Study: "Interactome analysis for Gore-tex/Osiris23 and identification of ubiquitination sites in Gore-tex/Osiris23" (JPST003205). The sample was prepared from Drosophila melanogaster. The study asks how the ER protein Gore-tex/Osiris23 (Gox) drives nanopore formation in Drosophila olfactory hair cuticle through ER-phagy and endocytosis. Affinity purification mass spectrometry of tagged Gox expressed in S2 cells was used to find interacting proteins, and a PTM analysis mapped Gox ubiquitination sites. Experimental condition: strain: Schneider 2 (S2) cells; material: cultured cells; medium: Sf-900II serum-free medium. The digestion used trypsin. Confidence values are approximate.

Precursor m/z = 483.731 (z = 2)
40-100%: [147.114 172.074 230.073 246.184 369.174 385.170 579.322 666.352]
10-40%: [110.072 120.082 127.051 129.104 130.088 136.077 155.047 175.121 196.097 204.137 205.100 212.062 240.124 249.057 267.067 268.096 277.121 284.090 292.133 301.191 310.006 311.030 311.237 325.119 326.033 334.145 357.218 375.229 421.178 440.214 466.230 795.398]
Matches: {"GNESGFEVK": 0.99}
Formula: C41H63N11O16
Theoretical neutral mass: 965.4454 Da
Explained intensity: 44%
Backbone bonds with an ion: 6 of 8
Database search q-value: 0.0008
Species: Drosophila melanogaster
Neutral mass: 965.447 Da
Annotated peaks: y5 at 579.322 | y6 at 666.352 | b2 at 172.074 | y2 at 246.184 | y1 at 147.114 | b2-17 at 155.047 | y1-18 at 129.104 | y7 at 795.398 | y1-17 at 130.088 | imm F at 120.082 | internal ESGF at 421.178 | b3-17 at 284.090 | y3-18 at 357.218 | internal GFE at 334.145 | internal SGF at 292.133 | y3 at 375.229